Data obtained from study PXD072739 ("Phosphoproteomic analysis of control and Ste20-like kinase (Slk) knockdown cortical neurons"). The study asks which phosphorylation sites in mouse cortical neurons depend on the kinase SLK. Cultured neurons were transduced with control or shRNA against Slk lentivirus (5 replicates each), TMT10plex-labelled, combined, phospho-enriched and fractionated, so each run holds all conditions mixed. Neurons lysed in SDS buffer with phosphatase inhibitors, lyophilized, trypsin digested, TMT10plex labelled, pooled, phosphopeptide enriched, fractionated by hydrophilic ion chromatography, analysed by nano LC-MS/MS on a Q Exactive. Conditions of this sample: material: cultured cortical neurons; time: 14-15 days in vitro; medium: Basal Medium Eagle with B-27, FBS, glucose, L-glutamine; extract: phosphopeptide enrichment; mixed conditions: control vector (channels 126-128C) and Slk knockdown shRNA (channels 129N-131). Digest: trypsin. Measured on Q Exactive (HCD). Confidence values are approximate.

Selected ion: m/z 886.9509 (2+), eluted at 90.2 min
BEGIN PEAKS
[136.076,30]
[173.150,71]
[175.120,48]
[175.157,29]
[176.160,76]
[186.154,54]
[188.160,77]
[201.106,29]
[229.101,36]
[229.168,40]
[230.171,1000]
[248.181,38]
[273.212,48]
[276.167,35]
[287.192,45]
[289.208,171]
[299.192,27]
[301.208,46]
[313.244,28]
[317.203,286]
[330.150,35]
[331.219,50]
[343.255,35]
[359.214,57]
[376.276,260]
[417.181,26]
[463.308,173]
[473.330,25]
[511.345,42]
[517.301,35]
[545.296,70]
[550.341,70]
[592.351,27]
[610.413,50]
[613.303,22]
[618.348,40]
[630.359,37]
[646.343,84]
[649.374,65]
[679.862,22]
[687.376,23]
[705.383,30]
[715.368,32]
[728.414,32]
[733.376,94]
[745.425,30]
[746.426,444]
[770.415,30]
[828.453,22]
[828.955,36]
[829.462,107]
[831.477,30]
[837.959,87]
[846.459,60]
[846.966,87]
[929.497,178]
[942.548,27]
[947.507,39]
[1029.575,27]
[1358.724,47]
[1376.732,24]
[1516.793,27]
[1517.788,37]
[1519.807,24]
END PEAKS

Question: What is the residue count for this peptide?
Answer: The peptide is 12 residues long.

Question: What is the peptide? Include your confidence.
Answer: (+229.16)-SPMTSLT(+79.97)PGESK(+229.16) (very high)

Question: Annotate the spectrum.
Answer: tag ion 230.17; y5 746.43; b1 317.20; y1 376.28; b7-H3PO4 929.50; y2 463.31; a1 289.21; y6-H3PO4 829.46; b5 733.38; p-H3PO4++ 837.96; b4 646.34; b3 545.30; y4 649.37; b6 846.46; y11-H3PO4 1358.72; a4 618.35; int(PM) 229.10; int(PMT) 330.15; a3 517.30; b5-H2O 715.37; y5-H2O 728.41; a5 705.38; int(PM-CO) 201.11; y7-H3PO4 942.55; y3 592.35; y8-H3PO4 1029.58; int(PMTS) 417.18; y11-H3PO4++ 679.86; b6-H2O 828.45

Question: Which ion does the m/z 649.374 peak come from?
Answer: The peak at m/z 649.374 is the ion y4, which here means the last 4 residues (GESK), charge 1+.

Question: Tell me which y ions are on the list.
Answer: y1, y2, y3, y4 and y5.